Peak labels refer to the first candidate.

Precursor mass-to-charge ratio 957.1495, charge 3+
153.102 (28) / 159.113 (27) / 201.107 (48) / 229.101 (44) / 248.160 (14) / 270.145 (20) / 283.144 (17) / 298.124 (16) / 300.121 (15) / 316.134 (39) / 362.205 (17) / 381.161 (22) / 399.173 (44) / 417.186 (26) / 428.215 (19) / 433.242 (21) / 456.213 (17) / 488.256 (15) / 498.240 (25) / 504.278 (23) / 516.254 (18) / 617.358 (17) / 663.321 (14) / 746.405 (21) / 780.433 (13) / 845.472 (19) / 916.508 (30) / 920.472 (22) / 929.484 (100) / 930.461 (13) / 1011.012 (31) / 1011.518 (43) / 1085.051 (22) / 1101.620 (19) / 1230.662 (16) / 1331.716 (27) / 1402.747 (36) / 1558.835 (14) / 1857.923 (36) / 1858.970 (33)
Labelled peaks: 248.16 is y_2+ +TK, 362.21 is y_3+ +N, 433.24 is y_4+ +A, 504.28 is y_5+ +A, 617.36 is y_6+ +L, 746.41 is y_7+ +E, 845.47 is y_8+ +V, 916.51 is y_9+ +A, 1101.62 is y_10+ +K(cam), 1230.66 is y_11+ +E, 1331.72 is y_12+ +T, 1402.75 is y_13+ +A, 1558.84 is y_15+ +GV, 1857.92 is y_18+ +PSD, 929.48 is y_18++, 1011.01 is y_19++ +Y, 920.47 is y_18-H2O++, 159.11 is a_2+, 201.11 is int. PM-CO, 229.10 is int. PM, 298.12 is int. PMS-H2O, 300.12 is int. PSD, 316.13 is int. PMS, 663.32 is int. PMSTVF, 1011.52 is y_19++ M+1
Leading candidate: SVPMSTVFYPSDGVATEK(cam)AVELAANTK
ID confidence: 90%
Other contenders: none in contention
Elemental formula: C126H201N31O43S | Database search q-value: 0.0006 | Precursor neutral mass: 2868.427 Da | Residues the ladder does not order: S1-F8, P10-D12, G13-V14, T26-K27

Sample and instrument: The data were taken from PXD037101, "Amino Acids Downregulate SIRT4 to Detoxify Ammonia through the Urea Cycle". Material from Mus musculus was analysed. The sample: material: liver; extract: carbamyl-lysine peptide immunoenrichment. Cleavage enzyme: trypsin. The instrument in this experiment was Orbitrap Fusion Lumos; ions were fragmented by HCD.